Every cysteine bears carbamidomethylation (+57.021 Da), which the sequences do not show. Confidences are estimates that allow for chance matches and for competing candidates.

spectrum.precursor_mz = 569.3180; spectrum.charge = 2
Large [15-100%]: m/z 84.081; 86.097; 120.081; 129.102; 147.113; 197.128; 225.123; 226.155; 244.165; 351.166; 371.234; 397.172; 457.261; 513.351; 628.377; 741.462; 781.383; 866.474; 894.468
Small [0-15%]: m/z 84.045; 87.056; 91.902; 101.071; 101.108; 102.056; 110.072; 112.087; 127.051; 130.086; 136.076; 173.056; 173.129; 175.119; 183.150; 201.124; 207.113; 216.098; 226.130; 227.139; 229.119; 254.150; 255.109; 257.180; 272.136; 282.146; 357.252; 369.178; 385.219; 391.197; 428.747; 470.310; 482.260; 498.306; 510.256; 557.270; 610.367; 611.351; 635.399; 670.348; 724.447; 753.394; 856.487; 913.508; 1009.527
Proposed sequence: (-17.03)-QLGDIDRLPK 0.99
PTMs: cyclisation to pyroglutamate on the N-terminus; Molecular formula: C50H84N14O16; Error: +2.2 ppm; Intensity explained: 85%; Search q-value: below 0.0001; Neutral mass: 1136.621 Da
Peak identities: y1 = 147.113, y2 = 244.165, y3 = 357.252, y4 = 513.351, y5 = 628.377, y6 = 741.462, y6++ = 371.234, y7 = 856.487, y7++ = 428.747, y8 = 913.508, y8++ = 457.261, b2 = 225.123, b3 = 282.146, b4 = 397.172, b5 = 510.256, b7 = 781.383, b7++ = 391.197, b8 = 894.468, y1-H2O = 129.102, y1-NH3 = 130.086, y2-H2O = 226.155, y2-NH3 = 227.139, y5-H2O = 610.367, y5-NH3 = 611.351, b2-H2O = 207.113, a1 = 84.045, a2 = 197.128, a3 = 254.150, a4 = 369.178, a5 = 482.260, a7 = 753.394, a8 = 866.474, internal GD = 173.056, internal DI-CO = 201.124, internal DI = 229.119, internal DR = 272.136, internal IDR = 385.219, internal IDRL = 498.306, imm K-NH3 = 84.081, imm L/I = 86.097, imm Q = 101.071, imm K = 101.108, imm R-NH3 = 112.087

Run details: Digested with trypsin. Acquired on Q Exactive HF with HCD.